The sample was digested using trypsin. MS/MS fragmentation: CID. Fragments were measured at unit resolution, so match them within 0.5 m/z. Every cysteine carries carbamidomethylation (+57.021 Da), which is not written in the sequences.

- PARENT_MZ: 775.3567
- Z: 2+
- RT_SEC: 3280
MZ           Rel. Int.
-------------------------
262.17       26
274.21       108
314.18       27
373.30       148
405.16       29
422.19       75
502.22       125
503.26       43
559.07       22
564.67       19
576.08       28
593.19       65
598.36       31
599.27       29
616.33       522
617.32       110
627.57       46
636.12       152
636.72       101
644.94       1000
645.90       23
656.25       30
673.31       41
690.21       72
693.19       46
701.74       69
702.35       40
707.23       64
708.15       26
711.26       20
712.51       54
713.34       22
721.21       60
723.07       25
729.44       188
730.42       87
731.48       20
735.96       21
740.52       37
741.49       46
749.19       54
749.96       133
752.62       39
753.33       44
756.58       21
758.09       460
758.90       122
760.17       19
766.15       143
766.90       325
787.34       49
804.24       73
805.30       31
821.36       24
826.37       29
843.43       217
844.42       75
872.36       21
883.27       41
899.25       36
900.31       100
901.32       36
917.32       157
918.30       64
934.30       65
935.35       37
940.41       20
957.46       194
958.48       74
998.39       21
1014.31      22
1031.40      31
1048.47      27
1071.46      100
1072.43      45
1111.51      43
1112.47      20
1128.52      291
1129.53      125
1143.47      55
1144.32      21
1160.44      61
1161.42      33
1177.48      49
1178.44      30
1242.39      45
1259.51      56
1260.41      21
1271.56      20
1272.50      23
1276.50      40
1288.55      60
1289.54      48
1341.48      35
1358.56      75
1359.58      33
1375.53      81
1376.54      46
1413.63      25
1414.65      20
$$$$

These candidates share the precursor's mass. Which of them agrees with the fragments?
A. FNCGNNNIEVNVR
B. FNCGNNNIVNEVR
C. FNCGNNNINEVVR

FNCGNNNINEVVR, labeled C.

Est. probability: 90%
Peak annotations: 644.94 is y11(2+), 616.33 is y5, 1128.52 is y10, 843.43 is y7, 957.46 is y8, 729.44 is y6, 917.32 is b8-17, 373.30 is y3, 766.15 is parent-18(2+), 502.22 is y4, 1129.53 is y10 isotope, 617.32 is y5 isotope, 274.21 is y2, 1071.46 is y9, 730.42 is y6 isotope, 1375.53 is b12, 1358.56 is b12-17, 844.42 is y7 isotope, 958.48 is y8 isotope, 804.24 is b7-17, 690.21 is b6-17, 934.30 is b8, 593.19 is b5, 707.23 is b6, 918.30 is b8-17 isotope, 1160.44 is b10-17, 1288.55 is y11, 1259.51 is b11-17, 1177.48 is b10, 1289.54 is y11 isotope, 1376.54 is b12 isotope, 1072.43 is y9 isotope, 503.26 is y4 isotope, 1111.51 is y10-17, 1276.50 is b11, 935.35 is b8 isotope, 1359.58 is b12-17 isotope, 1161.42 is b10-17 isotope, 1031.40 is b9-17, 598.36 is y5-18, 805.30 is b7-17 isotope, 1178.44 is b10 isotope, 405.16 is b3-17, 826.37 is y7-17, 576.08 is b5-17, 1048.47 is b9, 708.15 is b6 isotope, 262.17 is b2, 821.36 is b7, 1260.41 is b11-17 isotope, 940.41 is y8-17, 1271.56 is y11-17, 1112.47 is y10-17 isotope